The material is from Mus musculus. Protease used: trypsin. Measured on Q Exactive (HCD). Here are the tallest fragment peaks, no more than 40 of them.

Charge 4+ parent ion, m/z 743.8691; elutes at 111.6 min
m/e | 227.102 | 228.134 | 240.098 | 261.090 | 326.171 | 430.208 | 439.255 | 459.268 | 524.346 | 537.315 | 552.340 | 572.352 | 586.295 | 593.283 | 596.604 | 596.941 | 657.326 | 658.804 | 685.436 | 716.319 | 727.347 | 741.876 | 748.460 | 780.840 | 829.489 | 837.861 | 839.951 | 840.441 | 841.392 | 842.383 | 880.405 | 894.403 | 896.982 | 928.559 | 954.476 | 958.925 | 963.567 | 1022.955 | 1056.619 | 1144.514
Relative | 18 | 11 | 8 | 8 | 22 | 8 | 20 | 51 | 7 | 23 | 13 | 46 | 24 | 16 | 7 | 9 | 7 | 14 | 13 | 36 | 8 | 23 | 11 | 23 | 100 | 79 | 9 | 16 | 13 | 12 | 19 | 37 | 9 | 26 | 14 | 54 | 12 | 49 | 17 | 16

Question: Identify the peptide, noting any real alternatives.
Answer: RVTNDARENEMDENLEQVSGIIGNLR
Estimated confidence: 0.99
Lower-ranked matches: none

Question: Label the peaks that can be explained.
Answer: int. NL (228.13), int. EM (261.09), y4 (459.27), y5 (572.35), b5 (586.30), b10^2 (593.28), b15^3 (596.60), b15^3 isotope (596.94), b6 (657.33), b11^2 (658.80), y6 (685.44), b12^2 (716.32), b13^2 (780.84), y8 (829.49), b14^2 (837.86), b15^2 (894.40), y9 (928.56), b16^2 (958.93), b17^2 (1022.96), y10 (1056.62), b20^2 (1144.51)

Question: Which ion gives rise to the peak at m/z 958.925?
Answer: The peak at m/z 958.925 is the ion b16^2, which here means the first 16 residues (RVTNDARENEMDENLE), charge 2+.